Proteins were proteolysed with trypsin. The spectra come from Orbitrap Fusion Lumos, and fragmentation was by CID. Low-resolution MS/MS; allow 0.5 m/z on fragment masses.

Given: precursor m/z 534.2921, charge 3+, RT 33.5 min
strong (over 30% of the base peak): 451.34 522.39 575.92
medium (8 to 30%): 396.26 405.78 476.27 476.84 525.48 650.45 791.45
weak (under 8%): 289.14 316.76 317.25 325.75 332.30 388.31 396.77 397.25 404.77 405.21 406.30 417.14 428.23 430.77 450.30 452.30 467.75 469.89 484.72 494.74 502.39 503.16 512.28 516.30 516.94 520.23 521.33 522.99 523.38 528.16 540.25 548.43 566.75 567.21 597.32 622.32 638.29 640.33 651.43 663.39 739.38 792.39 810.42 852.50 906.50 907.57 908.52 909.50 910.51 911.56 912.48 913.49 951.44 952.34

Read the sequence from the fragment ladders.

Precursor record: m/z 534.2921 | charge 3+ | neutral mass 1599.854 Da.

y ladder from the C-terminus, baseline water + proton = 19.018:
y1 451.34: +432.32 = K(+304.21)
y2 522.39: +71.05 = A
y3 650.45: +128.06 = Q
y4 810.42: +159.97 = C(+57.02)
Delta mass, final y ion to intact peptide (MH+): 790.44 = an open gap

b series, N-terminal end first, starting from the mass of a proton (1.007):
b1 406.30: +405.29 = T with the terminal +304.21
b3 663.39: +257.09 = possibly A + W, or C(+57.02) + P, or E + Q, or R + T (order not shown)
b4 791.45: +128.06 = Q
b5 951.44: +159.99 = C(+57.02)
Delta (MH+ - H2O - last b): 631.41 = an open gap

Result: (tmtpro)-T[257.09]QC(cam)QAK(tmtpro), incomplete where a mass is shown.

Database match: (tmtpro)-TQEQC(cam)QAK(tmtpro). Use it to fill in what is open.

Gap 257.09 -> QE (257.101)
The peptide's calculated mass is 1599.854 Da.

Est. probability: 0.99
Interpreted peaks: 451.34 = y1 | 522.39 = y2 | 650.45 = y3 | 810.42 = y4 | 405.78 = y4++ | 469.89 = y5++ | 406.30 = b1 | 663.39 = b3 | 791.45 = b4 | 396.26 = b4++ | 951.44 = b5 | 476.27 = b5++ | 540.25 = b6++ | 575.92 = b7++ | 525.48 = y6-H2O++ | 516.30 = b2-H2O | 452.30 = y1 M+1 | 651.43 = y3 M+1 | 792.39 = b4 M+1 | 952.34 = b5 M+1